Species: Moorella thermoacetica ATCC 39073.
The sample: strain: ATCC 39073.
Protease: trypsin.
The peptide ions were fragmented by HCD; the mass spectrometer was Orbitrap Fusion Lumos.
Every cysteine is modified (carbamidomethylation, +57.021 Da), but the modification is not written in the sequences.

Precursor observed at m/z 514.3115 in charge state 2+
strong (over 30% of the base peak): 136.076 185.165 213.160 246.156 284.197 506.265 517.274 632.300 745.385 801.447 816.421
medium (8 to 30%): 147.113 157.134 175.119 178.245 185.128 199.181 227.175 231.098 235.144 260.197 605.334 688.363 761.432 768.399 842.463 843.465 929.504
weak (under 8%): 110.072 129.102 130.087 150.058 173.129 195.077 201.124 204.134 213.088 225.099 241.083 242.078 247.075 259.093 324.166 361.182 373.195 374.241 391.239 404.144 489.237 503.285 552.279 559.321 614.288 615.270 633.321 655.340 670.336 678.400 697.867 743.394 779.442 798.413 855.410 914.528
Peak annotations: 147.113 y1 +K; 260.197 y2 +L; 374.241 y3 +N; 559.321 y5 +NA; 688.363 y6 +E; 801.447 y7 +L; 914.528 y8 +I; 227.175 b2 +LI; 129.102 y1-H2O; 130.087 y1-NH3; 199.181 a2
Suggested sequence: LILENANLK (90%)
Mods: none | Formula: C46H82N12O14 | Bonds covered: 7 of 8 | Measured neutral mass: 1026.608 Da | Residues whose order the peaks leave open: N5-A6
Probably co-isolated: VLALDGVDAR (2+, m/z 514.79): 175.119 y1; 213.160 b2; 246.156 y2; 284.197 b3; 361.182 y3; 517.274 y5; 632.300 y6; 745.385 y7; 816.421 y8; 929.504 y9